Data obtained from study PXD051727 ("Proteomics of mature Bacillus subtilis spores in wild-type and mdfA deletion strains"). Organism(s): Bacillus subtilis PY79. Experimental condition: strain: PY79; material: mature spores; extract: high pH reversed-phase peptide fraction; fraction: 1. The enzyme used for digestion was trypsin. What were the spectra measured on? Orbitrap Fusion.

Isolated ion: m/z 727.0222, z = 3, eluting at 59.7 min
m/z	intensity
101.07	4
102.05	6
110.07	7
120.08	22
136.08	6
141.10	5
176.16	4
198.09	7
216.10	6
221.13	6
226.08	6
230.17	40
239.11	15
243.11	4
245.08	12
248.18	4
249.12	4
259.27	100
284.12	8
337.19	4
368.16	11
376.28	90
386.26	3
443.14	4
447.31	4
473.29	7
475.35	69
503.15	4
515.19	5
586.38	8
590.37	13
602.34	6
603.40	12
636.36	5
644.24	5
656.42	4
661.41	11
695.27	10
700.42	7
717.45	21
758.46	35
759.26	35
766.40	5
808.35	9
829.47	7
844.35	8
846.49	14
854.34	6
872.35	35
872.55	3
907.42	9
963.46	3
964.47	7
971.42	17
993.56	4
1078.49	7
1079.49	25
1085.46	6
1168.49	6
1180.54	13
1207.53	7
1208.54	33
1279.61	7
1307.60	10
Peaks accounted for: y1 +K(+229.16) (376.28), y2 +V (475.35), y3 +Q (603.40), y4 +N (717.45), y5 +E (846.49), y6 +F (993.56), b2 +TH (239.11), b3 +E (368.16), b4 +M(+15.99) (515.19), b5 +E (644.24), b6 +D (759.26), b7 +L (872.35), b8 +V (971.42), b9 +N (1085.46), y3-NH3 (586.38), y4-NH3 (700.42), y5-NH3 (829.47), b6-CH4SO (695.27), b7-CH4SO (808.35), b7-H2O (854.34), b8-CH4SO (907.42), b10-H2O (1168.49), b14-NH3^2 (844.35), internal-NT-H2O (198.09), internal-NT (216.10), internal-TF-CO (221.13), internal-NQ (243.11), internal-ED (245.08), internal-TF (249.12), Imm-Q (101.07), Imm-E (102.05), Imm-H (110.07), Imm-F (120.08), whole tag (230.17)
Possible peptides:
1. THEM(+15.99)EDLVNTFENQVK(+229.16) | 0.99
Mods: oxidation on M4 and a TMT 6/10/11-plex tag on K16
Calculated monoisotopic mass: 2178.0466 Da
Precursor error: -0.8 ppm
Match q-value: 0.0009
Source protein: Glycerol-3-phosphate dehydrogenase [NAD(P)+] (gpsA, P46919)
Location: 330-345
Protein's organism: Bacillus subtilis
Precursor neutral mass: 2178.045 Da
Stretches of unproven order: T1-H2